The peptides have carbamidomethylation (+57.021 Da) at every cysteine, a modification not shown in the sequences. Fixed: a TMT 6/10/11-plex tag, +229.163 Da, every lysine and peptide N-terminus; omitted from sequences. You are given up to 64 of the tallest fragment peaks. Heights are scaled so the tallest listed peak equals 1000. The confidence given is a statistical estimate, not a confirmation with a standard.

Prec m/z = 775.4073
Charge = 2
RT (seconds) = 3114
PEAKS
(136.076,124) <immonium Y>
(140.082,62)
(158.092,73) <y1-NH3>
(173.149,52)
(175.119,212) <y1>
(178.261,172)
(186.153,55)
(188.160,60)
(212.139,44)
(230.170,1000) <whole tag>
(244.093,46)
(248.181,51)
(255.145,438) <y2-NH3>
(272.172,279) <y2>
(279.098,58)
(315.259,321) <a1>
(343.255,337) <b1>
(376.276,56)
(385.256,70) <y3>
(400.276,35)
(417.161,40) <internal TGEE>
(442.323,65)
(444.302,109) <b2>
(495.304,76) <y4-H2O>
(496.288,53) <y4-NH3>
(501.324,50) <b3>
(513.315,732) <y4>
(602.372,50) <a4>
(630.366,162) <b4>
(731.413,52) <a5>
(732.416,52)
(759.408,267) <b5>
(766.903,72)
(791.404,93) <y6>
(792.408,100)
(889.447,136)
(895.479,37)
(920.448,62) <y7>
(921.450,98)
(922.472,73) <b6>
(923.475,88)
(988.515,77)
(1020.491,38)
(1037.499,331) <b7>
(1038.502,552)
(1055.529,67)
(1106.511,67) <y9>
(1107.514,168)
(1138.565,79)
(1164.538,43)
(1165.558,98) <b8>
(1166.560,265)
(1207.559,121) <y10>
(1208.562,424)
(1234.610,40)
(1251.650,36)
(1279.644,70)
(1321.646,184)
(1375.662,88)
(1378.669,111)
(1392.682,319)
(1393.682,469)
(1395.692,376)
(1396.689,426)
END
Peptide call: ITGEEYDQLPR (99%)
Elemental formula: C65[13C]4H109N16[15N]O23
Backbone bonds with an ion: 10 of 10
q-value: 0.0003
Precursor neutral mass: 1548.800 Da
Order taken from the database: none

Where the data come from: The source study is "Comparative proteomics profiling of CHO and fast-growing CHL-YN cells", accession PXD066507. The sample under study is from Cricetulus griseus. Sample conditions: tmt channels: CHO-K1-IgG cells, CHL-YN-IgG cells, lung tissue (triplicates); fraction: 23. Proteins were digested with trypsin. Measured on Orbitrap Fusion Lumos (HCD).